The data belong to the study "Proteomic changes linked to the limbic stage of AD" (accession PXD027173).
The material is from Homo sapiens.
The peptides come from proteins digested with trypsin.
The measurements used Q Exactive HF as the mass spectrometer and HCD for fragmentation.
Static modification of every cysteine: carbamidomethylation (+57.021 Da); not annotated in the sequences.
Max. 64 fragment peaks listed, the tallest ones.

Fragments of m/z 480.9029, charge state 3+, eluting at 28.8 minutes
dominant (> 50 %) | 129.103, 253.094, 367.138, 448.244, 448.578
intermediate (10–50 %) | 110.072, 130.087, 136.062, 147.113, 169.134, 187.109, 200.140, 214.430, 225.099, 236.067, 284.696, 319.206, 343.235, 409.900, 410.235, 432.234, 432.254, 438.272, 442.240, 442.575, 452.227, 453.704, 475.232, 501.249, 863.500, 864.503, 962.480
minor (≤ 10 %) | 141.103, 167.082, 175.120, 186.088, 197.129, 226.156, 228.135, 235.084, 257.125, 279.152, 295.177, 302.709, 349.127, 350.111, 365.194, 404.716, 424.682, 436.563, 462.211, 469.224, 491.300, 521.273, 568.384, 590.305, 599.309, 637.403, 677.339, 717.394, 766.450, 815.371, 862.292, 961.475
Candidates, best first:
  DHNIPES(+79.97)PKPVK | 0.99
Modifications: phosphorylation on S7
Calculated mass: 1439.6810 Da
Error: +4.1 ppm
Share of listed intensity explained: 66%
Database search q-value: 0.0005
Order not fixed by the main ion series: D1-H2, P5-S7, P8-K9, P10-V11
Identified fragments:
ion	m/z
y1	147.11
y3	343.24
y5	568.38
y5++	284.70
y8	961.48
b2	253.09
b3	367.14
y1-H2O	129.10
y1-NH3	130.09
y6-H3PO4	637.40
y6-H3PO4++	319.21
y7-H3PO4	766.45
y8-H3PO4	863.50
y8-H3PO4++	432.25
b2-H2O	235.08
b3-H2O	349.13
b3-NH3	350.11
b4-H2O	462.21
a2	225.10
p-H3PO4+++	448.24
p-NH3+++	475.23
int PV-CO	169.13
int PV	197.13
int NI-CO	200.14
int PK	226.16
int NI	228.14
int HNI	365.19
immonium H	110.07
p-H3PO4+++ isotope	448.58